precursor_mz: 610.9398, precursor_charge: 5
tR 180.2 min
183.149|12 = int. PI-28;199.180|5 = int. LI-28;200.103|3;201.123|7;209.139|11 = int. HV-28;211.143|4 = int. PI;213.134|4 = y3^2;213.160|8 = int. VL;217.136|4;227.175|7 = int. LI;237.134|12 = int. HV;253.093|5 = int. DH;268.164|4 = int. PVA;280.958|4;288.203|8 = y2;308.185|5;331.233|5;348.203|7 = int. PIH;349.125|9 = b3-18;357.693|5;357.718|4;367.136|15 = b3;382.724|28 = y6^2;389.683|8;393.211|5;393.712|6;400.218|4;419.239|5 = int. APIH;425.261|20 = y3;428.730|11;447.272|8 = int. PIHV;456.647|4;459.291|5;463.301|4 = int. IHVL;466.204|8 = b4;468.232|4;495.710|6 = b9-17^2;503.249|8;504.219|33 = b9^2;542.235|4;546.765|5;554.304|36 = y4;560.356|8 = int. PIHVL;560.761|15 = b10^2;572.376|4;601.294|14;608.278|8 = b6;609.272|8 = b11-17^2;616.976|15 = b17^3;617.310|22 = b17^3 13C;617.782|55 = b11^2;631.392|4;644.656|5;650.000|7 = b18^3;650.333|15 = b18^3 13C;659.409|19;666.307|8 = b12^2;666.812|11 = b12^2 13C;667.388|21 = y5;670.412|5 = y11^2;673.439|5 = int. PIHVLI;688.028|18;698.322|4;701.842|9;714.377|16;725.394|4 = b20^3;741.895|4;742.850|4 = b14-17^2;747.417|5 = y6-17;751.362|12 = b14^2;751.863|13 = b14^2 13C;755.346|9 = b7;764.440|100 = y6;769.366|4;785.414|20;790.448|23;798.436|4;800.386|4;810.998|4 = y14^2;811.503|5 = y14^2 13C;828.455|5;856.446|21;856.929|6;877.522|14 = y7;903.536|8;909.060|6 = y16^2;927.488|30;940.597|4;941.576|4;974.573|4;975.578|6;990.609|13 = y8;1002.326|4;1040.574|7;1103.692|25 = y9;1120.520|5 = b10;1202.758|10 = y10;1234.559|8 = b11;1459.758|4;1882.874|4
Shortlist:
1. NDHVAAFHDINPVAPIHVLIIPLEHIR, almost certain
PTMs: none | Chemical formula: C141H220N40O36 | Theoretical neutral mass: 3049.6614 Da | Intensity explained: 66% | Cleavages seen: 20 of 26 | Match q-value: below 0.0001 | Order taken from the database: N1-H3, H8-D9, P15-I16, I26-R27

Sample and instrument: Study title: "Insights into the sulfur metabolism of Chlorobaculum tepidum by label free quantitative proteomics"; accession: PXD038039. Sample species: Chlorobaculum tepidum TLS. Recorded for this sample: material: whole cell lysate; time: 20 hours post incubation. Digestion of the proteins employed trypsin. Precursor fragmentation: HCD.